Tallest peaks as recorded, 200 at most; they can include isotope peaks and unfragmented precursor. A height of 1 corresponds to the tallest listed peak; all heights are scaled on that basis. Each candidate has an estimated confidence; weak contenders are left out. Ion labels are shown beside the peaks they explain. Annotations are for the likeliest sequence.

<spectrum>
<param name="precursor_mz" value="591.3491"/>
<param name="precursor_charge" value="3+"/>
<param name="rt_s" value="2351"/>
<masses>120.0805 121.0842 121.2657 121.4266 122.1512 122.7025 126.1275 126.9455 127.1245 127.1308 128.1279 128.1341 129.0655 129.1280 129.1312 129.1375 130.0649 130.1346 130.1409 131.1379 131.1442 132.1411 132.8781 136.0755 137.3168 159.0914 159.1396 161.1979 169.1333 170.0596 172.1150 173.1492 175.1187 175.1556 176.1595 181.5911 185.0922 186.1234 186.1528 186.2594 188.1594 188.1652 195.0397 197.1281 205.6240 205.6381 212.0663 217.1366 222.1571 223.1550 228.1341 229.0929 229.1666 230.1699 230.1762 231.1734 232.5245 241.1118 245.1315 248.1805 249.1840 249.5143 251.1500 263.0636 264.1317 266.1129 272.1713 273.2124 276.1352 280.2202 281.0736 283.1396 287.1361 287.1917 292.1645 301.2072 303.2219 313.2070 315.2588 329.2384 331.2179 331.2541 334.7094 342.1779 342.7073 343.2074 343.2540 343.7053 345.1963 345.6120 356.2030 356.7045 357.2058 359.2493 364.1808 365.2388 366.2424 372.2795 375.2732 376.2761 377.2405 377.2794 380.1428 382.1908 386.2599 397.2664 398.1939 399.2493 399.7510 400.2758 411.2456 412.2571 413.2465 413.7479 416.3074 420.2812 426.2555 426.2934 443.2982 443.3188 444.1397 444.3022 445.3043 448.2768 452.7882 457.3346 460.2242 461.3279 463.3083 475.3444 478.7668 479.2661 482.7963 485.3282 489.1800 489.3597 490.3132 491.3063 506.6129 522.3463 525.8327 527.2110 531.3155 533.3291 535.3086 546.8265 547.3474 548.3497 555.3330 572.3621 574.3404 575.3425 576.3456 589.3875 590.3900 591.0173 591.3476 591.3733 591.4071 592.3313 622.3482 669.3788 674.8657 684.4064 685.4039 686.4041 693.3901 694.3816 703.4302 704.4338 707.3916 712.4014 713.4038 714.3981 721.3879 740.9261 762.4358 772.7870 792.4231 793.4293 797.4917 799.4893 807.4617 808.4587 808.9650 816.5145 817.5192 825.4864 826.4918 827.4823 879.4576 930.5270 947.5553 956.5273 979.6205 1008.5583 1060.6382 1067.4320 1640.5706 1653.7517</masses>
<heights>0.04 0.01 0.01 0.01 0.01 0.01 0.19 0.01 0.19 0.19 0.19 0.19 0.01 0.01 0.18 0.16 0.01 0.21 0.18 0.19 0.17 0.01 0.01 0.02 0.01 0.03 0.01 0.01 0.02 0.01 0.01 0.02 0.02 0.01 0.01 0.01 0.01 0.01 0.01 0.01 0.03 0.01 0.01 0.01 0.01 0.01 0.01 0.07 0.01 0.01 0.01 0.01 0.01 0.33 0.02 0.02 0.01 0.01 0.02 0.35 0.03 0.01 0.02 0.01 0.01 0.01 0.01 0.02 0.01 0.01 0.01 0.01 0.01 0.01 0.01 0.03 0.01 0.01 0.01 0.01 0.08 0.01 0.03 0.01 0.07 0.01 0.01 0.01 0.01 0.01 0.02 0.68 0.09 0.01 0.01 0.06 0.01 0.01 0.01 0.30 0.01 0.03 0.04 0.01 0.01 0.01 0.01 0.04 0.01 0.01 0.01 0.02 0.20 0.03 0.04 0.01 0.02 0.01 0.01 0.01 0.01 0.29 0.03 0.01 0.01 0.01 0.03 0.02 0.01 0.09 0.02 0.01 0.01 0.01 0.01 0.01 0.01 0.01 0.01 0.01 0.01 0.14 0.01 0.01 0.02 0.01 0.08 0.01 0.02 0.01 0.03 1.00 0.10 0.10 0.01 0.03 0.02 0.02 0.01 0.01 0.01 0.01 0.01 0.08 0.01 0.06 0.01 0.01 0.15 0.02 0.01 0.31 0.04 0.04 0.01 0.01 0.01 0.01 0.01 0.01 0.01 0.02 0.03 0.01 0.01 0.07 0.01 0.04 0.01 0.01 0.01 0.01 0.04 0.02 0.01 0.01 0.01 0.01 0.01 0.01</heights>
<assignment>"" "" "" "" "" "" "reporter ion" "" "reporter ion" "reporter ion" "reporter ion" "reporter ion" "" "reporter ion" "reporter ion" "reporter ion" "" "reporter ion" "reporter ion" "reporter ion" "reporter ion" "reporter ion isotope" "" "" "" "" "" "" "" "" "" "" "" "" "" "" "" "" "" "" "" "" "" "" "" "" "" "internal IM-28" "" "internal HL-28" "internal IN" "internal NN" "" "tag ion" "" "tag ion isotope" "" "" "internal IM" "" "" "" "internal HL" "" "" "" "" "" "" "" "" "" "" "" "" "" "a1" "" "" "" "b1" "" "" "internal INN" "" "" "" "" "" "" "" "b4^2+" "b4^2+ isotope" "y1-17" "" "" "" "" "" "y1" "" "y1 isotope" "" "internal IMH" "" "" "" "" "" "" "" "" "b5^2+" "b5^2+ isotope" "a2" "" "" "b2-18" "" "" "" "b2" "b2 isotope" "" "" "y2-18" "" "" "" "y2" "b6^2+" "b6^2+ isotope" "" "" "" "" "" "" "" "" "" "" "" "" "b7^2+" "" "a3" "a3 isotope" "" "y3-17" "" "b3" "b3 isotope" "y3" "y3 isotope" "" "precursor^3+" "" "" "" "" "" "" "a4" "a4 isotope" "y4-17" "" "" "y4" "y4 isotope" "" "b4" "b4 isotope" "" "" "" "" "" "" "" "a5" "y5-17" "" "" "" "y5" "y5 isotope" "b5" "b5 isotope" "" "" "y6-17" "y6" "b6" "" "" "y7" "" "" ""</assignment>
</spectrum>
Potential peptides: {"(+229.16)-TIMHLMINNVK(+229.16)": "very high, 99%"}
Chemical formula: C73[13C]8H140N18[15N]2O19S2 | Calculated mass: 1771.0254 Da | Precursor error: +0.0 ppm | Protein's organism: Rattus norvegicus

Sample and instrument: Material from Rattus norvegicus was analysed. Sample details: material: whole brain. The proteins were cleaved with trypsin. The mass spectrometer used was Orbitrap Fusion, with HCD as the fragmentation method.